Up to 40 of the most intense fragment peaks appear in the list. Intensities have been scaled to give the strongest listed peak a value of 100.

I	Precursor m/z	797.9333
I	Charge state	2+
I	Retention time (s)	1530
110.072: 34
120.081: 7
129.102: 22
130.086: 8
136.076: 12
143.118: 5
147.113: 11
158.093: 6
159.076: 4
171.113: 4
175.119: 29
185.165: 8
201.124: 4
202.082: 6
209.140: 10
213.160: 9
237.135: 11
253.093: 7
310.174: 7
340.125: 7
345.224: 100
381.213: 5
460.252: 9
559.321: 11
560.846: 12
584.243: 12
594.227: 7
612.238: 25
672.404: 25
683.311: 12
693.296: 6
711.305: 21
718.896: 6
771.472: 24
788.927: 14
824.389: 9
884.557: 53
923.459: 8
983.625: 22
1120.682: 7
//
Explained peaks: 110.072 H immonium, 143.118 internal GI-CO, 158.093 y1-NH3+, 159.076 b2+, 171.113 internal GI, 175.119 y1+, 185.165 internal VL-CO, 202.082 internal NS, 209.140 internal HV-CO, 213.160 internal VL, 237.135 internal HV, 253.093 internal DH, 340.125 internal SDH, 345.224 y3+, 460.252 y4+, 559.321 y5+, 560.846 y10++, 584.243 a6+, 594.227 b6-H2O+, 612.238 b6+, 672.404 y6+, 683.311 a7+, 693.296 b7-H2O+, 711.305 b7+, 718.896 y13++, 771.472 y7+, 788.927 prec-H2O++, 824.389 b8+, 884.557 y8+, 923.459 b9+, 983.625 y9+, 1120.682 y10+
Suggested sequence: GTNSDHVLVLVDGIR
P(correct): 99%
Other possibilities: none
PTMs: none
Molecular formula: C68H115N21O23
Intensity explained: 87%
Bond coverage: 10 of 14
Observed mass: 1593.852 Da
Order not shown by the fragments: G1-T2, N3-D5, G13-I14

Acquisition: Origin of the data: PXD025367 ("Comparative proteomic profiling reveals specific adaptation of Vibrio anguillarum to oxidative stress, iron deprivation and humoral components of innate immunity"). Sample: Vibrio anguillarum. Cultures in LB with 2% salt (LBs20) at 25°C harvested at several OD600 values or grown in M9va with salmon serum; pellet and secretome separated, bead homogenization, TCA precipitation, trypsin digestion, nanoLC-MS/MS on Ultimate 3000 with Q Exactive. Proteolysis was carried out with trypsin. Fragmentation was carried out by HCD, with Q Exactive as the instrument.